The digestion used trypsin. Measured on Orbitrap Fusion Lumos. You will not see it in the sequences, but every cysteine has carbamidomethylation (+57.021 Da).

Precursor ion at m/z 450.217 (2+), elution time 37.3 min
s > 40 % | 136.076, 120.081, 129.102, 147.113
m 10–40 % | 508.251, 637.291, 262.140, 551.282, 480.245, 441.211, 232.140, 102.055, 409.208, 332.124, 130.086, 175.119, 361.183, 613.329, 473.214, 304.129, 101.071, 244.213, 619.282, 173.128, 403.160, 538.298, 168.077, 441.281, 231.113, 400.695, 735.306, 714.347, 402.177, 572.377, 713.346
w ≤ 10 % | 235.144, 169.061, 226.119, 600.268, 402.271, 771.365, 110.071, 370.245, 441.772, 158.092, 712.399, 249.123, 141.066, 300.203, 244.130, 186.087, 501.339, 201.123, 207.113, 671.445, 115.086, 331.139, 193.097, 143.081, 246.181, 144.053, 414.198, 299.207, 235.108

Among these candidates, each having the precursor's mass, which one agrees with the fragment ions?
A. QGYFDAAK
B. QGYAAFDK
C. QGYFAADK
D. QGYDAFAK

Candidate B. b and y ions matched: 5 for A, 8 for B, 6 for C and 5 for D.

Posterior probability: 99%
Peak identities: 136.08 [Y immonium], 120.08 [F immonium], 129.10 [y_1-18], 147.11 [y_1], 262.14 [y_2], 551.28 [y_5], 480.25 [y_4], 441.21 [precursor-18^2], 409.21 [y_3], 332.12 [b_3-17], 130.09 [y_1-17], 473.21 [b_5-18], 101.07 [a_1], 403.16 [b_4-17], 168.08 [b_2-18], 735.31 [b_7-18], 714.35 [y_6], 402.18 [b_4-18], 169.06 [b_2-17], 771.37 [y_7], 158.09 [a_2], 244.13 [y_2-18], 186.09 [b_2], 207.11 [int YA-28], 115.09 [int AA-28], 331.14 [b_3-18], 143.08 [int AA], 235.11 [int YA]
Apparently also in the isolation window: QTVAVGVVK (2+, m/z 450.78): 246.18 [y_2], 402.27 [y_4], 501.34 [y_5], 572.38 [y_6], 671.45 [y_7]